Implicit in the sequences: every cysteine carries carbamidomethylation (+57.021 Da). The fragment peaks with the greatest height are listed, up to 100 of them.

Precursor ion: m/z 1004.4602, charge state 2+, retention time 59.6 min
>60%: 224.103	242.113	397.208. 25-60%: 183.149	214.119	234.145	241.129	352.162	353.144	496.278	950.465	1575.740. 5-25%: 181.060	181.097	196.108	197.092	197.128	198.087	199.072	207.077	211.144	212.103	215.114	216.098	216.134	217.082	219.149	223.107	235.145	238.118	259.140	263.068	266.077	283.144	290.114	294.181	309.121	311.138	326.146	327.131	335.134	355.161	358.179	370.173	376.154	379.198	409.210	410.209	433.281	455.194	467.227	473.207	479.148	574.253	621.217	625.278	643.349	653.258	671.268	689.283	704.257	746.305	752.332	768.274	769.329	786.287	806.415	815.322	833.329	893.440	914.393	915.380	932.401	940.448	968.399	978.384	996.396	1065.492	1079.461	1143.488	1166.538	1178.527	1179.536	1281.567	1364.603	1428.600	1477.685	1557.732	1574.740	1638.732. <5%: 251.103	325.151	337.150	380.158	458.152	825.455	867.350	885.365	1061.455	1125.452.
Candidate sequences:
1. [+26.0157]-NTQPIM[+15.9949]DTDGSYFVYSK [very likely, 85%]
2. other [long shot, 15%]
Calculated monoisotopic mass: 2006.8932 Da | Error: +6.3 ppm | Backbone bonds with an ion: 14 of 16 | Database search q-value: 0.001
Peak labels: y2 = 234.145, y3 = 397.208, y4 = 496.278, y5 = 643.349, y6 = 806.415, y7 = 893.440, y8 = 950.465, y9 = 1065.492, y10 = 1166.538, y11 = 1281.567, y12 = 1428.600, y14 = 1638.732, b2 = 242.113, b3 = 370.173, b4 = 467.227, y2-H2O = 216.134, y3-H2O = 379.198, y12-CH4SO = 1364.603, y13-CH4SO = 1477.685, y14-CH4SO = 1574.740, b2-H2O = 224.103, b3-H2O = 352.162, b3-NH3 = 353.144, a2 = 214.119, internal PI-CO = 183.149, internal DT-H2O = 199.072, internal PI = 211.144, internal DT = 217.082, internal SY-CO = 223.107, internal SY = 251.103, internal M[+15.9949]D = 263.068, internal YF-CO = 283.144, internal YF = 311.138, internal PIM[+15.9949] = 358.179, internal IM[+15.9949]D = 376.154, internal YFV = 410.209, internal GSYF = 455.194, internal PIM[+15.9949]D = 473.207, internal M[+15.9949]DTD = 479.148, internal PIM[+15.9949]DT = 574.253, internal PIM[+15.9949]DTD = 689.283, y14-CH4SO 13C = 1575.740

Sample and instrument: Digested with trypsin. MS instrument: Q Exactive | fragmentation: HCD.